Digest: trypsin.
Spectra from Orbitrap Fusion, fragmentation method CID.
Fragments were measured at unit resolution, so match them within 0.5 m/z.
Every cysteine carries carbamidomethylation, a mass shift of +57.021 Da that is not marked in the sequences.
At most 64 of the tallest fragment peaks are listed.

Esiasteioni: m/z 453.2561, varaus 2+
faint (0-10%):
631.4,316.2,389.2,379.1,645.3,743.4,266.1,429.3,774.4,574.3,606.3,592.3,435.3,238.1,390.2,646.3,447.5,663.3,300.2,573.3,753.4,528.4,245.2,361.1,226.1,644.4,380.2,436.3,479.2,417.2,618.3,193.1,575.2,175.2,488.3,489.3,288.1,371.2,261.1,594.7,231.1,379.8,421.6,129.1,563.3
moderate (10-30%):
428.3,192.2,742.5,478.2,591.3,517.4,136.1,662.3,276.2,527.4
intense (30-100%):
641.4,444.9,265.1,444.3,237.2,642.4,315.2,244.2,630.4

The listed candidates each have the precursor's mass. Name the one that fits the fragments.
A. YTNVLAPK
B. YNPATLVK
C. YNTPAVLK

Option A.

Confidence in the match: 99%
Annotated peaks: 641.4 [y6]; 265.1 [b2]; 444.3 [prec-H2O 2+]; 237.2 [a2]; 642.4 [y6 M+1]; 315.2 [y3]; 244.2 [y2]; 428.3 [y4]; 742.5 [y7]; 478.2 [b4]; 591.3 [b5]; 662.3 [b6]; 527.4 [y5]; 379.1 [b3]; 645.3 [b6-NH3]; 743.4 [y7 M+1]; 429.3 [y4 M+1]; 574.3 [b5-NH3]; 592.3 [b5 M+1]; 663.3 [b6 M+1]; 573.3 [b5-H2O]; 528.4 [y5 M+1]; 361.1 [b3-H2O]; 226.1 [y2-H2O]; 644.4 [b6-H2O]; 479.2 [b4 M+1]; 129.1 [y1-H2O]; 563.3 [a5]